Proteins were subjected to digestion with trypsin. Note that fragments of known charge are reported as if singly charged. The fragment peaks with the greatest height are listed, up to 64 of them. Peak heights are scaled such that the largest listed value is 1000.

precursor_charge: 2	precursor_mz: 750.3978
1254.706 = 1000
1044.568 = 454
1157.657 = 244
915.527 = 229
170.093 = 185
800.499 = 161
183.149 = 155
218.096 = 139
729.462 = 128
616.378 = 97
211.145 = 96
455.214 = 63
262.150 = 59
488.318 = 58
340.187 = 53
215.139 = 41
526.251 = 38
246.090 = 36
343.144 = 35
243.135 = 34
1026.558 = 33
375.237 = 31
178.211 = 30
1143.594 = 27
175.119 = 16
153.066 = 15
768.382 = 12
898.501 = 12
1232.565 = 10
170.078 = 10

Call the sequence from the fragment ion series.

The precursor m/z of 750.3978 at charge 2+ translates to a neutral mass of 1498.781 Da.

The y-ion series, read from the C-terminus, with a start of 19.018 (water plus a proton):
y1 175.119: +156.101 = R
y2 262.150: +87.031 = S
y3 375.237: +113.087 = L/I
y4 488.318: +113.081 = L/I
y5 616.378: +128.060 = Q
y6 729.462: +113.084 = L/I
y7 800.499: +71.037 = A
y8 915.527: +115.028 = D
y9 1044.568: +129.041 = E
y10 1157.657: +113.089 = L/I
y11 1254.706: +97.049 = P
Last y ion to whole peptide (MH+): 245.08 = a gap that may be M + N (this step gives no order)

b ladder, read from the N-terminal end, beginning with a proton (1.007):
b2 246.090: +245.083 = a gap that may be M + N (this step gives no order)
b3 343.144: +97.054 = P

What the steps support is {245.083}PLEDALQLLSR; they leave the rest open. L stands for leucine or isoleucine, which have the same mass.

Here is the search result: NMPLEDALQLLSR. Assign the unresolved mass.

245.083: NM, 245.083 by calculation
Calculated mass 1498.781 Da; observed 1498.781 Da.

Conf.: 99%
Identified fragments:
ion	m/z
y1 +R	175.12
y2 +S	262.15
y3 +L	375.24
y4 +L	488.32
y5 +Q	616.38
y6 +L	729.46
y7 +A	800.50
y8 +D	915.53
y9 +E	1044.57
y10 +L	1157.66
y11 +P	1254.71
b2 +NM	246.09
b3 +P	343.14
y8-NH3	898.50
y9-H2O	1026.56
a2	218.10
internal PL-CO	183.15
internal PL	211.15
internal LE-CO	215.14
internal LE	243.14
internal PLE	340.19
internal PLED	455.21
internal PLEDA	526.25